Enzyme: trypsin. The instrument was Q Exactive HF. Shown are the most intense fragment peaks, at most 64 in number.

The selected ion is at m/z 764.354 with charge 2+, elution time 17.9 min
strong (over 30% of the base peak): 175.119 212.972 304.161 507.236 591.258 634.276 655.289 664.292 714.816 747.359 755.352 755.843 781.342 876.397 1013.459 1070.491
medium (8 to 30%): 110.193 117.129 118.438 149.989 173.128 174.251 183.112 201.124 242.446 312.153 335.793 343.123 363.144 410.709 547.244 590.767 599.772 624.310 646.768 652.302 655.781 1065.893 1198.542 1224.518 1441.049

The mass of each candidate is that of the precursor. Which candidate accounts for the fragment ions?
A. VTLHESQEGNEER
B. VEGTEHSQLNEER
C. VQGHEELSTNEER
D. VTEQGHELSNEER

The peptide is VTEQGHELSNEER (D). Number of matched b and y ions: 6 for A, 4 for B, 4 for C and 16 for D.

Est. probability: 99%
Peaks accounted for: 175.119 -> y1; 304.161 -> y2; 547.244 -> y4; 634.276 -> y5; 747.359 -> y6; 876.397 -> y7; 1013.459 -> y8; 507.236 -> y8++; 1070.491 -> y9; 1198.542 -> y10; 599.772 -> y10++; 664.292 -> y11++; 714.816 -> y12++; 201.124 -> b2; 652.302 -> b6; 781.342 -> b7; 590.767 -> y10-H2O++; 591.258 -> y10-NH3++; 655.289 -> y11-H2O++; 655.781 -> y11-NH3++; 183.112 -> b2-H2O; 312.153 -> b3-H2O; 173.128 -> a2; 624.310 -> a6; 755.352 -> parent-H2O++; 755.843 -> parent-NH3++